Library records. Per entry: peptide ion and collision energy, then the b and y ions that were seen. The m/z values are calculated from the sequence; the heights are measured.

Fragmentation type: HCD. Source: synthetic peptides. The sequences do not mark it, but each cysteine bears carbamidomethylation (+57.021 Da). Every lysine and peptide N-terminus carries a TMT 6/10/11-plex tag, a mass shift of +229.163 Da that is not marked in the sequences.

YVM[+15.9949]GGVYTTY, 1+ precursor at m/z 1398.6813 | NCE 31
[492.302, 100] b2+,[393.234, 97] b1+,[852.449, 53] b6+,[753.380, 41] b5+,[1015.512, 41] b7+
[639.337, 32] b3+,[1116.560, 25] b8+,[696.359, 15] b4+,[1217.607, 14] b9+,[283.129, 3] y2+
[547.240, 3] y4+

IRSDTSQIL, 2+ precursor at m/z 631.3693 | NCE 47
[351.211, 100] b4++,[701.414, 27] b4+,[889.494, 21] b6+,[509.280, 20] b7++,[343.254, 19] b1+
[132.102, 14] y1+,[445.251, 14] b6++,[1017.553, 10] b7+,[401.735, 8] b5++,[499.355, 7] b2+
[802.462, 6] b5+,[245.186, 5] y2+,[586.387, 5] b3+

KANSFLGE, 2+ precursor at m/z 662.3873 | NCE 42
[430.274, 100] b4++,[503.808, 33] b5++,[205.082, 17] y2+,[148.060, 13] y1+,[587.428, 11] b1+
[772.508, 9] b3+,[859.540, 8] b4+,[560.350, 5] b6++,[658.465, 3] b2+,[318.166, 2] y3+
[588.861, 2] b7++,[1006.609, 2] b5+

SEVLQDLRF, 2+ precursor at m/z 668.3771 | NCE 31
[901.483, 100] b6+,[435.271, 80] y3+,[658.397, 11] b4+,[545.313, 10] b3+,[585.838, 10] b8++
[446.245, 8] b2+,[786.456, 6] b5+,[890.509, 5] y7+,[1014.567, 4] b7+,[317.202, 3] b1+
[791.441, 3] y6+,[1019.552, 3] y8+,[550.298, 2] y4+,[678.357, 2] y5+,[166.086, 1] y1+
[322.187, 1] y2+

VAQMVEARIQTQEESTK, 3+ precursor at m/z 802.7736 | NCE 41
[376.276, 100] y1+,[329.239, 85] b1+,[528.334, 72] b3+,[659.375, 68] b4+,[760.418, 49] y11++
[400.276, 47] b2+,[564.355, 45] y3+,[758.443, 45] b5+,[693.398, 32] y4+,[887.486, 30] b6+
[477.323, 28] y2+,[1039.541, 24] y16++,[822.441, 15] y5+,[1051.547, 15] y7+,[950.499, 14] y6+
[958.523, 13] b7+,[1292.690, 12] y9+,[557.816, 6] b8++,[857.461, 6] b13++,[824.939, 5] y12++
[965.499, 5] b15++

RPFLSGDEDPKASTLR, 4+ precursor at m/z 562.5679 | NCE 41
[501.319, 100] y7++,[623.817, 58] b9++,[175.119, 25] y1+,[547.320, 11] y5+,[566.303, 10] b8++
[386.271, 8] b1+,[567.651, 7] b11+++,[752.894, 7] y12++,[476.283, 5] y4+,[623.354, 5] y9++
[1246.627, 5] b9+,[452.793, 4] y6++,[591.330, 4] b12+++,[709.378, 4] y11++,[193.639, 3] b1++
[315.700, 3] b3++,[415.758, 3] b5++,[558.832, 3] y8++,[620.340, 3] b13+++,[1002.557, 3] b7+
[288.203, 2] y2+,[372.242, 2] b4++,[389.251, 2] y3+,[444.269, 2] b6++,[630.393, 2] b3+
[680.867, 2] y10++,[691.718, 2] b15+++,[809.436, 2] y13++,[654.023, 1] b14+++,[672.343, 1] b10++
[830.509, 1] b5+

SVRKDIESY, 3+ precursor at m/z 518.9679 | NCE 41
[182.081, 100] y1+,[269.113, 67] y2+,[317.202, 44] b1+,[416.271, 44] b2+,[522.832, 44] b5++
[619.851, 22] y8++,[286.690, 17] b3++,[572.372, 17] b3+,[579.374, 11] b6++,[643.895, 11] b7++

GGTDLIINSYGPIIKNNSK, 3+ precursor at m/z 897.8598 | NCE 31
[897.020, 100] y12++,[560.288, 90] b4+,[786.456, 90] b6+,[714.951, 80] y9++,[1066.646, 70] y15++
[686.440, 60] y8++,[953.562, 60] y13++,[673.372, 50] b5+,[899.540, 50] b7+,[376.276, 40] y1+
[691.394, 40] y4+,[1048.651, 40] y5+,[796.482, 30] y10++,[839.998, 30] y11++,[1001.093, 30] b15++
[1320.700, 30] b11+,[1428.894, 30] y9+,[524.829, 20] y5++,[577.351, 20] y3+,[581.371, 20] y6++
[1010.104, 20] y14++,[1013.583, 20] b8+,[1058.114, 20] b16++,[1100.615, 20] b9+,[1161.736, 20] y6+
[1263.678, 20] b10+,[1371.872, 20] y8+,[463.308, 10] y2+,[1115.136, 10] b17++

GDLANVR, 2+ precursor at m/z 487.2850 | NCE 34
[700.383, 100] b5+,[175.119, 83] y1+,[572.352, 83] y5+,[402.219, 76] b2+,[586.340, 54] b4+
[515.303, 44] b3+,[799.451, 26] b6+,[274.187, 10] y2+,[459.267, 8] y4+,[287.192, 7] b1+
[687.378, 6] y6+,[388.230, 5] y3+